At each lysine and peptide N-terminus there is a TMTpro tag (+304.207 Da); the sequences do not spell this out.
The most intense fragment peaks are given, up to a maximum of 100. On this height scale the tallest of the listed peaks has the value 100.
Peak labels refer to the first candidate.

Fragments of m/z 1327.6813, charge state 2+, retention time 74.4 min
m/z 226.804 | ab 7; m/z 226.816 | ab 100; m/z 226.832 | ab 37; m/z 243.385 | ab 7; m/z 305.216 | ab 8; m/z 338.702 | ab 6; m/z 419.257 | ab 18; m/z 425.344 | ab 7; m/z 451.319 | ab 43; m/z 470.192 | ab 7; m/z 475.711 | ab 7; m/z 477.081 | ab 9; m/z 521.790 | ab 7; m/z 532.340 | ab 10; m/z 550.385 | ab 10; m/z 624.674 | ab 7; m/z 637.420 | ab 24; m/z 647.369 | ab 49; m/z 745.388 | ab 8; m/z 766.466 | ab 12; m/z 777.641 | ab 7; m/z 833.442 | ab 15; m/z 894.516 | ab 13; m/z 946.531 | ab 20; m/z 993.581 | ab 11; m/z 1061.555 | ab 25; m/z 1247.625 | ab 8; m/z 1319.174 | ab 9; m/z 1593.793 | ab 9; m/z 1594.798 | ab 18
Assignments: 451.32 is y1 +K, 550.39 is y2 +V, 637.42 is y3 +S, 766.47 is y4 +E, 894.52 is y5 +Q, 993.58 is y6 +V, 1593.79 is y12, 419.26 is b1 +N, 532.34 is b2 +I, 647.37 is b3 +D, 833.44 is b4 +W, 946.53 is b5 +L, 1061.56 is b6 +D, 1247.63 is b8 +GE, 1319.17 is p-NH3(2+), 305.22 is whole tag
Hits: {"NIDWLDGEGNDQVQESVK": 0.99}
Modifications: only the fixed ones
Elemental formula: C102[13C]14H182N26[15N]4O40
Share of listed intensity explained: 55%
Bonds covered: 13 of 17
Measured neutral mass: 2653.348 Da
Residues whose order the peaks leave open: G7-E8, G9-Q12

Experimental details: Enzyme: trypsin. The mass spectrometer was Orbitrap Fusion Lumos.